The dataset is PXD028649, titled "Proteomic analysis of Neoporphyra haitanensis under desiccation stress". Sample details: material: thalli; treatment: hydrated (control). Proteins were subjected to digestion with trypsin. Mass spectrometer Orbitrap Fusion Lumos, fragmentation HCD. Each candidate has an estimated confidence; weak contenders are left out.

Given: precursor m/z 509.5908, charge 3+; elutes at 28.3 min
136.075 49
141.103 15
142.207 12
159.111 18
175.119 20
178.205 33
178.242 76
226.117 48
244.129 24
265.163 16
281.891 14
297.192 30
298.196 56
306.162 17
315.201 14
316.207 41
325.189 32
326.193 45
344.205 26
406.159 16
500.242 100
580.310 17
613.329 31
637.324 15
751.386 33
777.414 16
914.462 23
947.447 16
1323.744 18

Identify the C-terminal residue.
That is arginine (R).

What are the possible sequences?
HEVTLGNYIGHMR - confident, 99%

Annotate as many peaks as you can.
mz,ion
136.075,Imm-Y
175.119,y1
306.162,y2
500.242,y4
580.310,b5
613.329,y5
637.324,b6
751.386,b7
947.447,y8

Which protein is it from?
Uncharacterized protein (I4F81_008470, A0ACC3C7U9, Pyropia yezoensis), residues 285 to 297.

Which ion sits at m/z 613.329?
m/z 613.329 corresponds to y5, i.e. the last 5 residues (IGHMR), charge 1+.